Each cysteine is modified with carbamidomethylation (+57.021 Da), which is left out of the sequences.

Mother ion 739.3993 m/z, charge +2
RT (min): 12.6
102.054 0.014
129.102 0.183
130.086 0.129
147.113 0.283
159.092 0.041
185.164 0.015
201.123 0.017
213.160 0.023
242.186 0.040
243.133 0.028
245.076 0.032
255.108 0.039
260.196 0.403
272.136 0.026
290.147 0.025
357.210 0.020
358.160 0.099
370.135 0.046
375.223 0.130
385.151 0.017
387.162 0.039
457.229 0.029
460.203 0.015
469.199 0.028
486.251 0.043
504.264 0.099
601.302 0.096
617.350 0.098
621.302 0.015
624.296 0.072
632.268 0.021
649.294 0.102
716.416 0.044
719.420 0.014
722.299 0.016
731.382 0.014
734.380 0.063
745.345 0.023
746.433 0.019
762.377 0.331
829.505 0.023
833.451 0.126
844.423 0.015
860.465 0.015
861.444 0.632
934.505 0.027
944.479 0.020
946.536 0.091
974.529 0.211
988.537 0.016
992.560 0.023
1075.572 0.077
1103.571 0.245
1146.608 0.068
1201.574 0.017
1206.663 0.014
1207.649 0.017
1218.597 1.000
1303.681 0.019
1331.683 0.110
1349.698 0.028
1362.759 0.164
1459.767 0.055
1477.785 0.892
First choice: DRDVYLVIEDLK
ID confidence: high
Modifications: none
Elemental formula: C66H108N16O22
Theoretical neutral mass: 1476.7824 Da
Precursor mass error: +1.1 ppm
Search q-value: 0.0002
Order not shown by the fragments: none
Peak labels: y1 +K at 147.113, y2 +L at 260.196, y3 +D at 375.223, y4 +E at 504.264, y5 +I at 617.350, y6 +V at 716.416, y7 +L at 829.505, y8 +Y at 992.560, y10 +DV at 1206.663, y11 +R at 1362.759, b2 +DR at 272.136, b3 +D at 387.162, b5 +VY at 649.294, b6 +L at 762.377, b7 +V at 861.444, b8 +I at 974.529, b9 +E at 1103.571, b10 +D at 1218.597, b11 +L at 1331.683, y1-H2O at 129.102, y1-NH3 at 130.086, y2-H2O at 242.186, y3-H2O at 357.210, y4-H2O at 486.251, b2-NH3 at 255.108, b3-NH3 at 370.135, b4-NH3 at 469.199, b5-NH3 at 632.268, b6-NH3 at 745.345, b7-NH3 at 844.423, b10-NH3 at 1201.574, a5 at 621.302, a6 at 734.380, a7 at 833.451, a8 at 946.536, a9 at 1075.572, a11 at 1303.681, p at 1477.785, int LV-CO at 185.164, int LV at 213.160, int IE at 243.133, int ED at 245.076, int IED at 358.160, int VIED at 457.229, imm. E at 102.054

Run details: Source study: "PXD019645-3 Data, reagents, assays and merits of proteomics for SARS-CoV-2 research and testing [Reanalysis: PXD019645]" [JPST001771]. The sample: material: cells. Protein digestion was performed with trypsin. Instrument used: Orbitrap Fusion Lumos.